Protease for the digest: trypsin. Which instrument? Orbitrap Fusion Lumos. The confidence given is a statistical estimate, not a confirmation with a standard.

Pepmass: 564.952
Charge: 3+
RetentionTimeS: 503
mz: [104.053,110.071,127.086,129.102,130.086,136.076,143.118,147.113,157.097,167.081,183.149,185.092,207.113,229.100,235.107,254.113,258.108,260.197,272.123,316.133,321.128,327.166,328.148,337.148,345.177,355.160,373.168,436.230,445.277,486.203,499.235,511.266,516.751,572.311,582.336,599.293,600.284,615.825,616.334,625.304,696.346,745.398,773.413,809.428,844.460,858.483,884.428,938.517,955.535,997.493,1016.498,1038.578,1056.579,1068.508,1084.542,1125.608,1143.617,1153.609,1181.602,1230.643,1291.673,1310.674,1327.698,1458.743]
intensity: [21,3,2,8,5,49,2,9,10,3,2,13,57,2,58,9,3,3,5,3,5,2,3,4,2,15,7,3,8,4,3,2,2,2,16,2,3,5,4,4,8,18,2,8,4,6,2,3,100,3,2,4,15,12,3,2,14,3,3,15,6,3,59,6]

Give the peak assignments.
104.053 = immonium M, 110.071 = immonium H, 129.102 = y1-H2O, 130.086 = y1-NH3, 136.076 = immonium Y, 147.113 = y1, 157.097 = internal PS-CO, 167.081 = internal PS-H2O, 185.092 = internal PS, 207.113 = a2, 229.100 = internal MP, 235.107 = b2, 254.113 = internal PSS-H2O, 260.197 = y2, 272.123 = internal PSS, 316.133 = internal MPS, 373.168 = internal PSST, 436.230 = internal HNAI, 445.277 = y4, 511.266 = internal PLYH, 572.311 = y10++, 582.336 = y5, 615.825 = y11++, 625.304 = internal PLYHN, 696.346 = internal PLYHNA, 745.398 = y6, 858.483 = y7, 955.535 = y8, 1038.578 = y9-H2O, 1056.579 = y9, 1125.608 = y10-H2O, 1143.617 = y10, 1230.643 = y11, 1310.674 = y12-NH3, 1327.698 = y12, 1458.743 = y13

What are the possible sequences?
YAMPSSTPLYHNAIK
Reliability: 99%

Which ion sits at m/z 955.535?
Peak m/z 955.535 -> y8: the last 8 residues (PLYHNAIK), charge 1+.

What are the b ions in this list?
b2.

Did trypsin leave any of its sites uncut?
No.

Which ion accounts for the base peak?
m/z 955.535: y8, the last 8 residues (PLYHNAIK), charge 1+.